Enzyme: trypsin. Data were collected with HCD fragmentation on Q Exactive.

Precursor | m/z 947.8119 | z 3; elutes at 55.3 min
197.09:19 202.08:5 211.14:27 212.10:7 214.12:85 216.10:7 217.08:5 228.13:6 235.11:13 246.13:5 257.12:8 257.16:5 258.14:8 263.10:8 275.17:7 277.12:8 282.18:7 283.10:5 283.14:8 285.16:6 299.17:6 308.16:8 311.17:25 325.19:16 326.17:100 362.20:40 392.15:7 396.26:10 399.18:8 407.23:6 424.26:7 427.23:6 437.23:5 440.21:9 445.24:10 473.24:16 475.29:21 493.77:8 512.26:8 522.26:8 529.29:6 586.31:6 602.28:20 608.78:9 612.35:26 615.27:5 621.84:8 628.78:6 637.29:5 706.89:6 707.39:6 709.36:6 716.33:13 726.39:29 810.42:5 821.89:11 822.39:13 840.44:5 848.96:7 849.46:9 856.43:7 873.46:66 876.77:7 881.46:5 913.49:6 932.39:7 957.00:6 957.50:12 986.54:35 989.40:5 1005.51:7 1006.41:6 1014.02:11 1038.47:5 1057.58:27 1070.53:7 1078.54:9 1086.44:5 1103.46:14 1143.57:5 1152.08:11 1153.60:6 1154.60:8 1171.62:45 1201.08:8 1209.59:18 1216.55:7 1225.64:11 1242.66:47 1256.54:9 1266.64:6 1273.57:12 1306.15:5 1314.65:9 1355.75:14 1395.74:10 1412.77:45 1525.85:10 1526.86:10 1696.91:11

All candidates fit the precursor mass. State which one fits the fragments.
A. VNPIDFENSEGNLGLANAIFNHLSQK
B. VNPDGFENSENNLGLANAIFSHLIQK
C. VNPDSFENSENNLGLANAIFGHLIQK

A, namely VNPIDFENSEGNLGLANAIFNHLSQK. Matched b and y fragment ions: 31 for A, 4 for B and 4 for C.

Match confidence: 99%
Ions assigned:
ion	m/z
y2 +QK	275.17
y3 +S	362.20
y4 +L	475.29
y5 +H	612.35
y6 +N	726.39
y7 +F	873.46
y7++	437.23
y8 +I	986.54
y8++	493.77
y9 +A	1057.58
y9++	529.29
y10 +N	1171.62
y10++	586.31
y11 +A	1242.66
y11++	621.84
y12 +L	1355.75
y13 +G	1412.77
y13++	706.89
y14 +L	1525.85
y16 +GN	1696.91
y16++	848.96
y17++ +E	913.49
y18++ +S	957.00
y19++ +N	1014.02
y20++ +E	1078.54
y21++ +F	1152.08
y22++ +D	1209.59
y24++ +PI	1314.65
y24+++	876.77
b2 +VN	214.12
b3 +P	311.17
b4 +I	424.26
y2-H2O	257.16
y2-NH3	258.14
y6-NH3	709.36
y7-NH3	856.43
y10-NH3	1154.60
y11-NH3	1225.64
y13-NH3	1395.74
y16-NH3++	840.44
y19-NH3++	1005.51
y21-NH3++	1143.57
y22-NH3++	1201.08
y24-NH3++	1306.15
b2-NH3	197.09
b4-NH3	407.23
b5-NH3	522.26
a4	396.26
internal NS	202.08
internal PI	211.14
internal NP	212.10
internal SQ	216.10
internal SE	217.08
internal NL	228.13
internal DF-CO	235.11
internal ANA	257.12
internal DF	263.10
internal FE	277.12
internal GNL	285.16
internal LAN	299.17
internal NPI	325.19
internal PID	326.17
internal DFE	392.15
internal FNH	399.18
internal NPID	440.21
internal PIDF	473.24
internal IFNH	512.26
internal PIDFE	602.28
internal PIDFEN	716.33
y13++ M+1	707.39
y16++ M+1	849.46
y18++ M+1	957.50
y14 M+1	1526.86